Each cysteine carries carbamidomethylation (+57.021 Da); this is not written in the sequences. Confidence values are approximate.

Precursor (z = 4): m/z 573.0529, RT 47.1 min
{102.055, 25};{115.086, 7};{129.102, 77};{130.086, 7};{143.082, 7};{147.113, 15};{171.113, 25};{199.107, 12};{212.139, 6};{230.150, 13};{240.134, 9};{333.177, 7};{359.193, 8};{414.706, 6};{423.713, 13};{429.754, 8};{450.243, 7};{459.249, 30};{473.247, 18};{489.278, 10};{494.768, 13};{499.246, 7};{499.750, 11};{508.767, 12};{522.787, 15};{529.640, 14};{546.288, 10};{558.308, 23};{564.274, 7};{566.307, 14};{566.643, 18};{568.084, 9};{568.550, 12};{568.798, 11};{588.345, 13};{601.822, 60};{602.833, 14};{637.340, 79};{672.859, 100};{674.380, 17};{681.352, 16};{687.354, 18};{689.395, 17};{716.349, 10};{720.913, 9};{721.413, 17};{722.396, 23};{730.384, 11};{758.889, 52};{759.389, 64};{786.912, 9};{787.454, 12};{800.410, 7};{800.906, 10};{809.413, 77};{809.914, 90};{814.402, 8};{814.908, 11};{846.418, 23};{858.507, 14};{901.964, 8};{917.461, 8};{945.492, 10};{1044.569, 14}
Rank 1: TKEKTEEVAASAGEALKNVGEK (confident, 99%)
PTMs: none
Chemical formula: C96H165N27O37
Calculated monoisotopic mass: 2288.1860 Da
Bonds covered: 15 of 21
Neutral mass: 2288.182 Da
Residues the ladder does not order: T1-K2, T5-E6, G13-E14, A15-L16, N18-V19, G20-E21
Ions assigned: y1 = 147.113, y3 = 333.177, y5 = 546.288, y6 = 674.380, y8 = 858.507, y8(2+) = 429.754, y10 = 1044.569, y10(2+) = 522.787, y11(2+) = 558.308, y12(2+) = 601.822, y13(2+) = 637.340, y14(2+) = 672.859, y15(2+) = 722.396, y16(2+) = 786.912, y18(2+) = 901.964, y20(3+) = 687.354, b2 = 230.150, b3 = 359.193, b7 = 846.418, b7(2+) = 423.713, b8 = 945.492, b8(2+) = 473.247, b9(2+) = 508.767, b14(2+) = 716.349, y1-H2O = 129.102, y1-NH3 = 130.086, b2-H2O = 212.139, b7-H2O(2+) = 414.706, prec-H2O(4+) = 568.550, prec-NH3(4+) = 568.798, int AA-CO = 115.086, int AA = 143.082, int VA = 171.113, immonium E = 102.055

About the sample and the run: Experimental condition: material: tempeh; extract: SDS lysate, S-Trap tryptic peptides. The protease used was trypsin. Acquisition: HCD on Orbitrap Exploris 480.